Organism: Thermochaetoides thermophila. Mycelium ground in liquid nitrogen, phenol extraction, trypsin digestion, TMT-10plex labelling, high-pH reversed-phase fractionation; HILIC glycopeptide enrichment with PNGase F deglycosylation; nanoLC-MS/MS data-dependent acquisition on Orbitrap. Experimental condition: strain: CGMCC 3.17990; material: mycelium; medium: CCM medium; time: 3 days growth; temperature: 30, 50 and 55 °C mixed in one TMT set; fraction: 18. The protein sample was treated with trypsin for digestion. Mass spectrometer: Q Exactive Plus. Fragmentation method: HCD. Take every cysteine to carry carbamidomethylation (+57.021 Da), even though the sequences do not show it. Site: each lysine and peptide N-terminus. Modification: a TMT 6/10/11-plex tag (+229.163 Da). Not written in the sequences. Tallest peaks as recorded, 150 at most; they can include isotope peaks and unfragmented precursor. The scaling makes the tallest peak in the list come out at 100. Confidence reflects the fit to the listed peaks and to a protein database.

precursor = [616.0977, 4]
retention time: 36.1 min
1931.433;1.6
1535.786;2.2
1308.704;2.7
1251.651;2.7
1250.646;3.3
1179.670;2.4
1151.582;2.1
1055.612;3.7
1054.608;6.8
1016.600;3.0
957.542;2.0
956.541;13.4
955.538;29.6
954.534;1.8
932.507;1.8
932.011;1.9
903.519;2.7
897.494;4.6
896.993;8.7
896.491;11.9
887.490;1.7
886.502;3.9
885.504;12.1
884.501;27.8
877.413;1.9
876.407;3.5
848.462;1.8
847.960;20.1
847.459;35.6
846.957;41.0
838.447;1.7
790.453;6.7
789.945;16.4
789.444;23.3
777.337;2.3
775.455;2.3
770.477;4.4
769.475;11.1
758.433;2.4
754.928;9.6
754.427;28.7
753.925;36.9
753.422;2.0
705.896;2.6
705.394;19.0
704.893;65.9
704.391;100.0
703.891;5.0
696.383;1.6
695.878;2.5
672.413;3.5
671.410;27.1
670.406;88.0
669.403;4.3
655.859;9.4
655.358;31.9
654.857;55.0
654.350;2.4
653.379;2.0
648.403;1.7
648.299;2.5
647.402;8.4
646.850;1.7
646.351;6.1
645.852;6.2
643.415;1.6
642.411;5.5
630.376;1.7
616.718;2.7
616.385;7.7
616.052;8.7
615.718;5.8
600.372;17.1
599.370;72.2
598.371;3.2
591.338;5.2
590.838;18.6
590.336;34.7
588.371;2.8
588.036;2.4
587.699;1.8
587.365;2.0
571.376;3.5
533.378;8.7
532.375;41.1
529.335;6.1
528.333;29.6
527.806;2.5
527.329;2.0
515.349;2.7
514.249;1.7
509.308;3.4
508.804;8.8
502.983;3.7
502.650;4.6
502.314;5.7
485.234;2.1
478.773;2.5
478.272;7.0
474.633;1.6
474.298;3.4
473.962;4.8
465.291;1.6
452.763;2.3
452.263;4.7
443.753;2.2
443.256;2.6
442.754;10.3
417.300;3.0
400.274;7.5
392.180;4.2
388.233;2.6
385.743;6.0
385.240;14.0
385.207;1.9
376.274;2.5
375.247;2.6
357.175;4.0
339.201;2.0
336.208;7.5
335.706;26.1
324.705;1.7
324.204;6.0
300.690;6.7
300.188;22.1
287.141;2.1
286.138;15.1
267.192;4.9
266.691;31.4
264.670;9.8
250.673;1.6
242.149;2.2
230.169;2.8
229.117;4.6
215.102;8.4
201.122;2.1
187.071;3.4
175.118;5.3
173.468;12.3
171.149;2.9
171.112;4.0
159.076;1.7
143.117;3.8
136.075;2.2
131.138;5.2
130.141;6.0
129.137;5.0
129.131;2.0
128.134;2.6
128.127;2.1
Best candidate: GIQAAVDAVVEYLQQN[+0.9840]KR
Estimated confidence: very strong, 99%
PTMs: deamidation on N16
Error: -5.1 ppm
Explained intensity: 83%
Bond coverage: 16 of 17
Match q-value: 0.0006
Protein match: Mitochondrial heat shock protein 60-like protein (CTHT_0006080, G0RYB3)
Position in protein: 145-162
Peak identities: reporter ion at 128.13; reporter ion at 128.13; reporter ion at 129.13; reporter ion at 129.14; reporter ion at 130.14; reporter ion at 131.14; imm. Y at 136.08; int AV-CO at 143.12; int DA-CO at 159.08; int AV at 171.11; y1 at 175.12; int DA at 187.07; int VE-CO at 201.12; int VD at 215.10; int VE at 229.12; cleaved tag at 230.17; int IQ at 242.15; y2(2+) at 266.69; y2(2+) M+1 at 267.19; int AVD at 286.14; int AVD M+1 at 287.14; y3(2+) at 324.20; y3(2+) M+1 at 324.71; int AAVD at 357.18; int VDAV at 385.21; y4(2+) at 388.23; int VEY at 392.18; b2 at 400.27; y5(2+) at 452.26; y5(2+) M+1 at 452.76; int LQQN[+0.9840] at 485.23; y6(2+) at 508.80; y6(2+) M+1 at 509.31; y2-NH3 at 515.35; b3 at 528.33; b3 M+1 at 529.34; y2 at 532.38; y2 M+1 at 533.38; a4 at 571.38; y7(2+) at 590.34; y7(2+) M+1 at 590.84; y7(2+) M+2 at 591.34; b4 at 599.37; b4 M+1 at 600.37; y3-NH3 at 630.38; a5 at 642.41; a5 M+1 at 643.42; y8-H2O(2+) at 645.85; y8-H2O(2+) M+1 at 646.35; y8-H2O(2+) M+2 at 646.85; y3 at 647.40; y3 M+1 at 648.40; b5-NH3 at 653.38; y8(2+) at 654.86; y8(2+) M+1 at 655.36; y8(2+) M+2 at 655.86; b5 at 670.41; b5 M+1 at 671.41; b5 M+2 at 672.41; y9-NH3(2+) at 695.88; y9-NH3(2+) M+1 at 696.38; y9(2+) at 704.39; y9(2+) M+1 at 704.89; y9(2+) M+2 at 705.39; y9(2+) M+3 at 705.90; y10(2+) at 753.93; y10(2+) M+1 at 754.43; y10(2+) M+2 at 754.93; y4-NH3 at 758.43; b6 at 769.48; b6 M+1 at 770.48; y4 at 775.46; y11(2+) at 789.44; y11(2+) M+1 at 789.95; y11(2+) M+2 at 790.45; y12(2+) at 846.96; y12(2+) M+1 at 847.46; y12(2+) M+2 at 847.96; y12(2+) M+3 at 848.46; b7 at 884.50; b7 M+1 at 885.50; b7 M+2 at 886.50; y13-H2O(2+) at 887.49; y13(2+) at 896.49; y13(2+) M+1 at 896.99; y13(2+) M+2 at 897.49; y5 at 903.52; y14(2+) at 932.01; y14(2+) M+1 at 932.51; b8 at 955.54; b8 M+1 at 956.54; b8 M+2 at 957.54; y6 at 1016.60; b9 at 1054.61; b9 M+1 at 1055.61; y7 at 1179.67; y8 at 1308.70